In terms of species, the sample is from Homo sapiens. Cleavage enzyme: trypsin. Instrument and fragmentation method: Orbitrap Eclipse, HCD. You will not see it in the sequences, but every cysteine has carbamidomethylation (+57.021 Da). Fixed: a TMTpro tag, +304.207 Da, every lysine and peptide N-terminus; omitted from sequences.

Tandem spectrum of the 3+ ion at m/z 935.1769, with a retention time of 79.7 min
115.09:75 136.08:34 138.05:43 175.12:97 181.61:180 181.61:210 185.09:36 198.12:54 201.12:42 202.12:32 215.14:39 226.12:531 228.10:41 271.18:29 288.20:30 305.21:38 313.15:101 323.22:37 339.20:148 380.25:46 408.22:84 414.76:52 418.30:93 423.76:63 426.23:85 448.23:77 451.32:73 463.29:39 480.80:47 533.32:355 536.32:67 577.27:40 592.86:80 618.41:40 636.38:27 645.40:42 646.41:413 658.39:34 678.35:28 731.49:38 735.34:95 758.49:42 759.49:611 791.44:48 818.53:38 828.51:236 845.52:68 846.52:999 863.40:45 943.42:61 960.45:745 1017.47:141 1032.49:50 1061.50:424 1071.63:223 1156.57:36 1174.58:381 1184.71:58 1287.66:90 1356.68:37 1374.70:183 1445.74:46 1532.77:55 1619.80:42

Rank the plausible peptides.
LDIISPQLSSASLLTPQSAECLR - 0.99

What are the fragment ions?
| m/z | ion |
|---|---|
| 175.12 | y1 |
| 288.20 | y2 |
| 448.23 | y3 |
| 577.27 | y4 |
| 735.34 | y6 |
| 863.40 | y7 |
| 960.45 | y8 |
| 1061.50 | y9 |
| 1174.58 | y10 |
| 1287.66 | y11 |
| 1374.70 | y12 |
| 1445.74 | y13 |
| 1532.77 | y14 |
| 1619.80 | y15 |
| 418.30 | b1 |
| 533.32 | b2 |
| 646.41 | b3 |
| 759.49 | b4 |
| 846.52 | b5 |
| 1071.63 | b7 |
| 1184.71 | b8 |
| 271.18 | y2-NH3 |
| 943.42 | y8-NH3 |
| 1156.57 | y10-H2O |
| 1356.68 | y12-H2O |
| 828.51 | b5-H2O |
| 618.41 | a3 |
| 731.49 | a4 |
| 818.53 | a5 |
| 185.09 | int SP |
| 198.12 | int PQ-CO |
| 201.12 | int IS |
| 215.14 | int LT |
| 226.12 | int PQ |
| 313.15 | int SPQ |
| 339.20 | int PQL |
| 426.23 | int ISPQ |
| 305.21 | tag ion |

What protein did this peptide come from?
Thyroid receptor-interacting protein 11 (TRIP11, Q15643), residues 1309 to 1331.

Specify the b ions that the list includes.
b1, b2, b3, b4, b5, b7 and b8.

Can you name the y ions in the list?
y1, y2, y3, y4, y6, y7, y8, y9, y10, y11, y12, y13, y14 and y15.

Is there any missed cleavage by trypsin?
Zero.